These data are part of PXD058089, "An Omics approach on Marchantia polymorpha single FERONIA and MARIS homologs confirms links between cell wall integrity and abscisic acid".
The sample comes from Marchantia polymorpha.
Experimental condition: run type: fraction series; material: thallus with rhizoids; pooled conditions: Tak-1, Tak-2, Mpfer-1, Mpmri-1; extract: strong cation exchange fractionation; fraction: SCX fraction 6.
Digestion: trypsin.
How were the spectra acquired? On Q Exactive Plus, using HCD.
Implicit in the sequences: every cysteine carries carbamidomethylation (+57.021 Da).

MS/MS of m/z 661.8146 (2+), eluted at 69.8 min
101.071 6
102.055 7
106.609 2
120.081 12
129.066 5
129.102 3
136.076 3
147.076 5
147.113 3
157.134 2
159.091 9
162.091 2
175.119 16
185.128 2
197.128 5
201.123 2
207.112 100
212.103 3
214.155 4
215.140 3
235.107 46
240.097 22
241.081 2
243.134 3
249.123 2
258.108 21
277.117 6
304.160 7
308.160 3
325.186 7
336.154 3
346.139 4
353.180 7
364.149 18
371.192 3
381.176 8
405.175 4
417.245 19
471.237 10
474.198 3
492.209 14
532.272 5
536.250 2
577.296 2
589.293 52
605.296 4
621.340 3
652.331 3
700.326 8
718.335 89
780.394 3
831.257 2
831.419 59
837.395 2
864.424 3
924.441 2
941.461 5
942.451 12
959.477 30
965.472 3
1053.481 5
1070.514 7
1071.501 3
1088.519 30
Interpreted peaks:
175.119: y1 +R
304.160: y2 +E
417.245: y3 +I
532.272: y4 +D
589.293: y5 +G
718.335: y6 +E
831.419: y7 +I
959.477: y8 +Q
1088.519: y9 +E
235.107: b2 +SF
364.149: b3 +E
492.209: b4 +Q
605.296: b5 +I
700.326: y6-H2O
941.461: y8-H2O
942.451: y8-NH3
471.237: y8-H2O 2+
1070.514: y9-H2O
1071.501: y9-NH3
536.250: y9-NH3 2+
346.139: b3-H2O
474.198: b4-H2O
207.112: a2
336.154: a3
577.296: a5
215.140: int IE-CO
240.097: int EQ-H2O
243.134: int IE
249.123: int FE-CO
258.108: int EQ
277.117: int FE
353.180: int EQI-H2O
371.192: int EQI
405.175: int FEQ
101.071: imm Q
102.055: imm E
120.081: imm F
Peptide: SFEQIEGDIER - firm
Precursor error: -0.3 ppm | Matched intensity: 87% | Cleavages seen: 9 of 10 | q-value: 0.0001 | Species: Marchantia polymorpha | Neutral mass: 1321.615 Da